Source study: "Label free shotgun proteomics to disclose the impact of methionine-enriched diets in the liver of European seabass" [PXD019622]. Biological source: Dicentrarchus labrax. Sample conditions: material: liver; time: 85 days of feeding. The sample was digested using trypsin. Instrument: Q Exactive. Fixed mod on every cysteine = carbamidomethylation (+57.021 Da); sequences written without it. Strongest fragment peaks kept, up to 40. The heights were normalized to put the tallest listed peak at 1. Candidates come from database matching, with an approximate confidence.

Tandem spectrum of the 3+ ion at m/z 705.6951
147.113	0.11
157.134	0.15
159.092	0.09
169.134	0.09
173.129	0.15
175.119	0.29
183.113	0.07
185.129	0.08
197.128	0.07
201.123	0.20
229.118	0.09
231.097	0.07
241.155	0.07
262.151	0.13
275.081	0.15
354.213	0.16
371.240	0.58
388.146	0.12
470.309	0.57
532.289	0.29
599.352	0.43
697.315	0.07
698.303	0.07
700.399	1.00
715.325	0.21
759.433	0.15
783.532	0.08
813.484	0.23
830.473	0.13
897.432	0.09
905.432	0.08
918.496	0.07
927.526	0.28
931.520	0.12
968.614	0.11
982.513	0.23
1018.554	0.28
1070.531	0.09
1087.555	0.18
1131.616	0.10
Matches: {"ISGNEVDLSLCNLTEVPVR": "very strong, 99%"}
Molecular formula: C89H151N25O32S
Monoisotopic mass: 2114.0678 Da
Intensity explained: 70%
Protein match: Leucine-rich repeat-containing protein 59 (lrrc59, A0A8P4G9U0)
Residues: 14-32
Observed mass: 2114.063 Da
Residues whose order the peaks leave open: I1-S2, G3-D7, L8-L10, P17-V18
Fragment annotation:
169.134: VP-CO internal
173.129: a2
175.119: y1
183.113: b2-H2O
197.128: VP internal
201.123: b2
229.118: EV internal
231.097: TE internal
275.081: CN internal
354.213: y3-NH3
371.240: y3
388.146: SGNE internal
470.309: y4
599.352: y5
697.315: b7-H2O
698.303: b7-NH3
700.399: y6
715.325: b7
813.484: y7
897.432: b9-H2O
927.526: y8
1070.531: y9-NH3
1087.555: y9